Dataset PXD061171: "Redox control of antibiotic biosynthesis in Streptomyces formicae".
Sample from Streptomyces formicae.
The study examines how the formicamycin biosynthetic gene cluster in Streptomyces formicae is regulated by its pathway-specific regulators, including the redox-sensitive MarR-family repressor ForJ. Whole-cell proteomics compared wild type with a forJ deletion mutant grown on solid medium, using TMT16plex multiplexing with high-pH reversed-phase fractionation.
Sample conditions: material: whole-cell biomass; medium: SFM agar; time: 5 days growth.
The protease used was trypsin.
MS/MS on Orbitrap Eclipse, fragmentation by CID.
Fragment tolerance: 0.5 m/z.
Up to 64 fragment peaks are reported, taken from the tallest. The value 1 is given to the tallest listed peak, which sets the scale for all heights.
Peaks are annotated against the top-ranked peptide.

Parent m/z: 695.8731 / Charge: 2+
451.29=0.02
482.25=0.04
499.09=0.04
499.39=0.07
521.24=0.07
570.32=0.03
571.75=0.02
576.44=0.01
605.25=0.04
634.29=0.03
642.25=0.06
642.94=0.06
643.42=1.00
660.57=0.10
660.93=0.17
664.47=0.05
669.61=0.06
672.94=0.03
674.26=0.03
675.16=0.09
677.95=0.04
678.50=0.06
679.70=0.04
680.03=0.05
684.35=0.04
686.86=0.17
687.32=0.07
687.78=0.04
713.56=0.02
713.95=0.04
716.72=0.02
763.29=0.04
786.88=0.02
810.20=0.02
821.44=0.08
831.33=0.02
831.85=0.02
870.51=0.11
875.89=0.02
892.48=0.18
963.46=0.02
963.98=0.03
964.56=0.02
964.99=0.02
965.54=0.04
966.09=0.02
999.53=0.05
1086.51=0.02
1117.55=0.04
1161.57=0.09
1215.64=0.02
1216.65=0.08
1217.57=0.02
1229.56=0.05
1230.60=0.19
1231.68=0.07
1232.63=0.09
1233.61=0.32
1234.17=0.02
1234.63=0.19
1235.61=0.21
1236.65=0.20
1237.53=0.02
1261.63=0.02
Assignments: y5 (499.39), y6 +A (570.32), y7 +N (684.35), y8 +W (870.51), y9 +E (999.53), b2 +[+304.2071]-SE (521.24), b4 +WN (821.44), b5 +A (892.48), b8 +PGA (1117.55), b9 +V (1216.65), y5-NH3 (482.25), precursor-H2O++ (686.86), b9 13C (1217.57)
ID: [+304.2071]-SEWNAPGAVR
Reliability: 0.99
Other candidates: none close
Error: -0.7 ppm; Protein match: Putative CONSERVED INTEGRAL MEMBRANE ALANINE AND VALINE AND LEUCINE RICH PROTEIN (KY5_6028, A0A291QHQ5)